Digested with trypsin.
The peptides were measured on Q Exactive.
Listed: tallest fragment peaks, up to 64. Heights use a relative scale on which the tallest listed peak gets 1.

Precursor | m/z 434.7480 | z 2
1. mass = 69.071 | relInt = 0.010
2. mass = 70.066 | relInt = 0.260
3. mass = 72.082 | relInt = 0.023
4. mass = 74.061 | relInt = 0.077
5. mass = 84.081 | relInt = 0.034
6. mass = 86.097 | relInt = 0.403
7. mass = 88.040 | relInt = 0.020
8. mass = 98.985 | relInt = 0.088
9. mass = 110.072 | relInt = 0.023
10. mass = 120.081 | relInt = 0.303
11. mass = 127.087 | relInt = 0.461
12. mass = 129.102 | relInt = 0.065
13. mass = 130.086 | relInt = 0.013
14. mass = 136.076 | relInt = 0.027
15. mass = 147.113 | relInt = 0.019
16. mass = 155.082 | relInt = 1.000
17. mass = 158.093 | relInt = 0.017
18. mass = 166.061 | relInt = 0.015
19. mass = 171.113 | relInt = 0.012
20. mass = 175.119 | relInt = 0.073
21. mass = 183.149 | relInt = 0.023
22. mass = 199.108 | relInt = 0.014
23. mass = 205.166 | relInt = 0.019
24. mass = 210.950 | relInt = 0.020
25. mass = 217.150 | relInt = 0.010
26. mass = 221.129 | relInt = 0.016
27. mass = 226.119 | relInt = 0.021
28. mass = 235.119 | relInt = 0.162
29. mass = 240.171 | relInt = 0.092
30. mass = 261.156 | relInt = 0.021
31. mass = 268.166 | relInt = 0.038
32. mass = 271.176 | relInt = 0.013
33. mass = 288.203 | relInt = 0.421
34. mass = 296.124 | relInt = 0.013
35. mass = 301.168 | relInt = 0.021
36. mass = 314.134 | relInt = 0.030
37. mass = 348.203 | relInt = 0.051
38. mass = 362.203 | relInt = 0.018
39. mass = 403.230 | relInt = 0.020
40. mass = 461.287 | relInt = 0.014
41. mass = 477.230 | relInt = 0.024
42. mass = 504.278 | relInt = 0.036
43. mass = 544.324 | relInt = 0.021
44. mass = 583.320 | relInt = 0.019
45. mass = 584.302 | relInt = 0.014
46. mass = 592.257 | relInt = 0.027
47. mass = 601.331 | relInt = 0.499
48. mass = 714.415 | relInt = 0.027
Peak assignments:
* 175.119 = y1
* 288.203 = y2
* 403.230 = y3
* 504.278 = y4
* 601.331 = y5
* 301.168 = y5^2+
* 714.415 = y6
* 155.082 = b2
* 268.166 = b3
* 158.093 = y1-NH3
* 271.176 = y2-NH3
* 583.320 = y5-H2O
* 584.302 = y5-NH3
* 127.087 = a2
* 240.171 = a3
* 171.113 = internal PT-CO
* 199.108 = internal PT
* 296.124 = internal PTD-H2O
* 314.134 = internal PTD
* 70.066 = imm(P)
* 74.061 = imm(T)
* 86.097 = imm(L/I)
* 88.040 = imm(D)
First choice: GPIPTDLR
Certainty: 99%
Modifications: none
Elemental formula: C38H65N11O12
Calculated monoisotopic mass: 867.4814 Da
Intensity explained: 77%
Bonds covered: 6 of 7
Neutral mass: 867.481 Da
Residues whose order the peaks leave open: G1-P2